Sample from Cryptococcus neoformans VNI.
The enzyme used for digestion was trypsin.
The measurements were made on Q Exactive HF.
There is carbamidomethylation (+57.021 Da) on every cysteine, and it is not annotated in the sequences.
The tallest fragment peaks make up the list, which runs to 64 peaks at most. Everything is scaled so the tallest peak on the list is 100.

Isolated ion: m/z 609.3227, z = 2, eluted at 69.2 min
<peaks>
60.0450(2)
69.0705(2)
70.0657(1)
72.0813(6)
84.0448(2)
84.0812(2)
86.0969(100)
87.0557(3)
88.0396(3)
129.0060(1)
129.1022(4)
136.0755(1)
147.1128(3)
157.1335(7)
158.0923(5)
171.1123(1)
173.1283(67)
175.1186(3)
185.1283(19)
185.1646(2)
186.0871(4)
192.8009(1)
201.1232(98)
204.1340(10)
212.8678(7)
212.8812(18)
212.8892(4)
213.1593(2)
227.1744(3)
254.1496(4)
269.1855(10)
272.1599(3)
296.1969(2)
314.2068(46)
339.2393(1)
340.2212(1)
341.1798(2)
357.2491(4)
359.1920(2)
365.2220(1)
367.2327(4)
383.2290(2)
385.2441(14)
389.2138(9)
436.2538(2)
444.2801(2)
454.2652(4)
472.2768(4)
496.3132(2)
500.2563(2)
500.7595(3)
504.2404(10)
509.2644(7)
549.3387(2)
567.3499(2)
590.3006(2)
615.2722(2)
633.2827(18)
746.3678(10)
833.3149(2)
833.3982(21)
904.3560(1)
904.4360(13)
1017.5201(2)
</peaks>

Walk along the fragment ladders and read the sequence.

The precursor has m/z 609.3227 and charge 2+, which gives a neutral mass of 1216.631 Da.

y-ion series, C-terminus onward, starting at 19.018 (water plus a proton):
y1 147.1128: +128.0950 = K
y2 204.1340: +57.0212 = G
y4 389.2138: +185.0798 = possibly A + N, or G + Q (order not shown)
y5 504.2404: +115.0266 = D
y6 633.2827: +129.0423 = E
y7 746.3678: +113.0851 = L/I
y8 833.3982: +87.0304 = S
y9 904.4360: +71.0378 = A
y10 1017.5201: +113.0841 = L/I
Delta mass, final y ion to intact peptide (MH+): 200.12 = possibly L/I + S, or T + V (order not shown)

In the b series, reading runs from the N-terminus and begins at a proton (1.007):
b2 201.1232: +200.1159 = possibly L/I + S, or T + V (order not shown)
b3 314.2068: +113.0836 = L/I
b4 385.2441: +71.0373 = A
b5 472.2768: +87.0327 = S

From these steps alone: <200.1159>LASLED<185.0798>GK. Leu and Ile weigh the same, so both are written L.

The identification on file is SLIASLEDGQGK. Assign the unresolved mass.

200.1159: SL, 200.116 by calculation
185.0798: GQ, 185.080 by calculation
Whole peptide: calculated 1216.630 Da, measured 1216.631.

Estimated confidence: very strong, 99%
Assigned peaks: 60.0450 a1; 84.0448 E-18 immonium; 84.0812 K-17 immonium; 86.0969 L/I immonium; 88.0396 D immonium; 129.1022 y1-18; 147.1128 y1; 157.1335 int IA-28; 158.0923 int GQ-28; 173.1283 a2; 185.1283 int IA; 186.0871 int GQ; 201.1232 b2; 204.1340 y2; 227.1744 int LI; 254.1496 int IAS-18; 272.1599 int IAS; 296.1969 b3-18; 314.2068 b3; 357.2491 a4; 367.2327 b4-18; 385.2441 b4; 389.2138 y4; 444.2801 a5; 454.2652 b5-18; 472.2768 b5; 500.2563 y10-18^2; 504.2404 y5; 509.2644 y10^2; 567.3499 b6-18; 615.2722 y6-18; 633.2827 y6; 746.3678 y7; 833.3982 y8; 904.4360 y9; 1017.5201 y10